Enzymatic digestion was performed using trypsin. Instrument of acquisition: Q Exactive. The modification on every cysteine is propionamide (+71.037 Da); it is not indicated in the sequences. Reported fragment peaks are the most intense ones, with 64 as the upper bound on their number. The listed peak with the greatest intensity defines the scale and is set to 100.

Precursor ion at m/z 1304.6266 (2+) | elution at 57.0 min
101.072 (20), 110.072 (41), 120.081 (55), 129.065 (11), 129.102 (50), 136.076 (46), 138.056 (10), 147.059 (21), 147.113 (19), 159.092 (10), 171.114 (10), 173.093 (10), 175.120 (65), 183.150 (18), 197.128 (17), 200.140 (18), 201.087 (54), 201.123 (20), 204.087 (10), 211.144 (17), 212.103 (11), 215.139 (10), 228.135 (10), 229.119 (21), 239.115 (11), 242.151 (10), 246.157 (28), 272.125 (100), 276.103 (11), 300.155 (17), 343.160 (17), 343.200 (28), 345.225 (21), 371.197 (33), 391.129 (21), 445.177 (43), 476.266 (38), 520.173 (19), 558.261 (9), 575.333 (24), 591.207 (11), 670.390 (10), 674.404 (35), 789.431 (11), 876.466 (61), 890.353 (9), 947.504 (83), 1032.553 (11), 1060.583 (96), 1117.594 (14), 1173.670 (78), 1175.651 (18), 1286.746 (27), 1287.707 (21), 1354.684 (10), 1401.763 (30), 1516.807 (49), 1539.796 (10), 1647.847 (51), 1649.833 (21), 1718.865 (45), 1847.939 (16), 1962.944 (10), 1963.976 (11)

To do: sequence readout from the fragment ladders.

Precursor (2+) at m/z 1304.6266: neutral mass 2607.239 Da.

The y series goes from the C-terminus, and its starting value is water plus a proton (19.018):
y1 175.120: +156.102 = R
y2 246.157: +71.037 = A
y3 345.225: +99.068 = V
y4 476.266: +131.041 = M
y5 575.333: +99.067 = V
y6 674.404: +99.071 = V
y7 789.431: +115.027 = D
y8 876.466: +87.035 = S
y9 947.504: +71.038 = A
y10 1060.583: +113.079 = L/I
y11 1173.670: +113.087 = L/I
y12 1286.746: +113.076 = L/I
y14 1516.807: +230.061 = a gap consistent with D + D
y15 1647.847: +131.040 = M
y17 1847.939: +200.092 = maybe A + E; order not shown
From the end of the y ladder to the whole peptide (MH+): 760.31 = a stretch of undetermined residues

b series from the N-terminal end, starting value H+ (1.007):
b2 201.087: +200.080 = maybe A + E; order not shown
b3 272.125: +71.038 = A
b4 371.197: +99.072 = V
b? 890.353: +519.156 = a stretch of undetermined residues

Across the two ladders, b 371.197 to the complement of y 1847.939: 390.12 = a stretch of undetermined residues
Across the two ladders, b 890.353 to the complement of y 1847.939: 129.04 = E
Across the two ladders, b 890.353 to the complement of y 1647.847: 71.05 = A

That gives {200.080}AV{390.12}EAM{230.061}LLLASDVVMVAR; these steps do not settle the rest. L = Leu or Ile.

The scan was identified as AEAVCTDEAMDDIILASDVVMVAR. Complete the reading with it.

AE weighs 200.080, for the gap of 200.080.
C(pam)TD weighs 390.121, for the gap of 390.12.
DD weighs 230.054, for the gap of 230.061.
The peptide's calculated mass is 2607.223 Da.

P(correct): 99%
Annotated peaks: y(1) at 175.120 | y(2) at 246.157 | y(3) at 345.225 | y(4) at 476.266 | y(5) at 575.333 | y(6) at 674.404 | y(7) at 789.431 | y(8) at 876.466 | y(9) at 947.504 | y(10) at 1060.583 | y(11) at 1173.670 | y(12) at 1286.746 | y(14) at 1516.807 | y(15) at 1647.847 | y(17) at 1847.939 | y(18) at 1962.944 | b(2) at 201.087 | b(3) at 272.125 | b(4) at 371.197 | b(8) at 890.353 | a(2) at 173.093 | a(4) at 343.200 | internal AV at 171.114 | internal DI-CO at 201.123 | internal DI at 229.119 | internal CT at 276.103 | internal EAV at 300.155 | internal CTD at 391.129 | internal CTDE at 520.173